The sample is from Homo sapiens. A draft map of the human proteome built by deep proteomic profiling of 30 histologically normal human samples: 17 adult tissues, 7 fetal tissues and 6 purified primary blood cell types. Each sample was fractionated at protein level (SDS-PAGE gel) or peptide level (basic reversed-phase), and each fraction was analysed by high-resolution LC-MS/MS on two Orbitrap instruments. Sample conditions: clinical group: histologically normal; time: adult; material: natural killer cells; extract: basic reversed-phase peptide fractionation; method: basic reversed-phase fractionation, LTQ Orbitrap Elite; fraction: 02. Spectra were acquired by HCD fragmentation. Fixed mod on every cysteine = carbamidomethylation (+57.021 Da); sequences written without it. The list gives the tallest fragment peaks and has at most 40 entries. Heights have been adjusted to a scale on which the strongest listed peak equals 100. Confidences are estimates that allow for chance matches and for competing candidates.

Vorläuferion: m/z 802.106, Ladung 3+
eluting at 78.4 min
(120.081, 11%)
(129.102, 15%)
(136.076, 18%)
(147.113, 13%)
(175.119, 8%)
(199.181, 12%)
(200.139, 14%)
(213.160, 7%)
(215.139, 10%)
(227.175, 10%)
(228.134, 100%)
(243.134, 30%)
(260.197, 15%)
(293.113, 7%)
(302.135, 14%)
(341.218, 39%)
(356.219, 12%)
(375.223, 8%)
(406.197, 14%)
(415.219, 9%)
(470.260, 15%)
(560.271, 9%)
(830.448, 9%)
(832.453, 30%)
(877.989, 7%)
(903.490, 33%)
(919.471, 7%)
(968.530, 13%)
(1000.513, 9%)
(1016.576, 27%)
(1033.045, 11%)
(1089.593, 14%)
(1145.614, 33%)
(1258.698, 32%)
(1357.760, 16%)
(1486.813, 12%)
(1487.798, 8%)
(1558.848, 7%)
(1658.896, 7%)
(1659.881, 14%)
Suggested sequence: (+43.01)-AILEYLTAEVLELAGNASKDLK (99%)
Bond coverage: 14 of 21
Precursor neutral mass: 2403.296 Da
Matched peaks: 147.113 y1+; 260.197 y2+; 375.223 y3+; 832.453 y8+; 903.490 y9+; 1016.576 y10+; 1145.614 y11+; 1258.698 y12+; 1357.760 y13+; 1486.813 y14+; 1658.896 y16+; 228.134 b2+; 341.218 b3+; 470.260 b4+; 129.102 y1-H2O+; 877.989 y17-NH3++; 200.139 a2+; 199.181 internal IL-CO; 213.160 internal VL; 215.139 internal LT; 227.175 internal IL; 243.134 internal LE; 293.113 internal EY; 302.135 internal TAE; 356.219 internal ILE; 406.197 internal LEY; 415.219 internal LTAE; 136.076 Y immonium